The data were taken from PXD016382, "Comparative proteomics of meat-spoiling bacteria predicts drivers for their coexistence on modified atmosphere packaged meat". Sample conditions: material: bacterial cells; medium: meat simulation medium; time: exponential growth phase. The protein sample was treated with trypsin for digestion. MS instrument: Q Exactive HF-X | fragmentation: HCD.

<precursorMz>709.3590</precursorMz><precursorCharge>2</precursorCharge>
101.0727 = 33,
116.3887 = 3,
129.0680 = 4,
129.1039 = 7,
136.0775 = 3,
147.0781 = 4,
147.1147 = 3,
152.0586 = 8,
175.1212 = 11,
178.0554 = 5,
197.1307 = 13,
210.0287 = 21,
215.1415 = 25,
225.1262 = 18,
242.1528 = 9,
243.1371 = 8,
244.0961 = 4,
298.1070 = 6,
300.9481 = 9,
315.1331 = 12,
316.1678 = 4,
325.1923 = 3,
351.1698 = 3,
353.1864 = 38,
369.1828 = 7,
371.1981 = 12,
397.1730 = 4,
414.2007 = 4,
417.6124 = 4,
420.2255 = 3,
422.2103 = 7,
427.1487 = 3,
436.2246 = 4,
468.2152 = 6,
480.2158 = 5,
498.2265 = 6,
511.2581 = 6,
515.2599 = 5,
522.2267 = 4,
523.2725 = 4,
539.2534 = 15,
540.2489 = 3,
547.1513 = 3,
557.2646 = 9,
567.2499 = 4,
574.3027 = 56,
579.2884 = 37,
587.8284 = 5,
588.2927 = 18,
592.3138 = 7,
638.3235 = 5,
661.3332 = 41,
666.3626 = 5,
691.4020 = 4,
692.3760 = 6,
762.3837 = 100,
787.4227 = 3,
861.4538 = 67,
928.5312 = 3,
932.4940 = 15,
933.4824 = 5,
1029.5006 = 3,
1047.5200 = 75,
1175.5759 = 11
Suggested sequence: ELQN[Deamidated]AVTSPGGSTR [99%]
PTMs: deamidation on N4 | Formula: C57H96N18O24 | Theoretical neutral mass: 1416.6845 Da | Bonds covered: 9 of 13 | Residues the ladder does not order: E1-L2, P9-G10, G11-T13
Explained peaks: 762.3837 (y8+), 1047.5200 (y11+), 861.4538 (y9+), 574.3027 (y6+), 661.3332 (y7+), 353.1864 (b3-H2O+), 579.2884 (y12-H2O++), 101.0727 (Q immonium), 215.1415 (a2+), 225.1262 (b2-H2O+), 588.2927 (y12++), 539.2534 (b5-H2O+), 932.4940 (y10+), 315.1331 (int QN[Deamidated]A), 371.1981 (b3+), 1175.5759 (y12+), 175.1212 (y1+), 557.2646 (b5+), 242.1528 (int LQ), 243.1371 (b2+), 468.2152 (b4-H2O+), 515.2599 (y11-H2O++), 638.3235 (b6-H2O+), 244.0961 (int QN[Deamidated]), 414.2007 (int QN[Deamidated]AV), 420.2255 (y4+), 1029.5006 (y11-H2O+)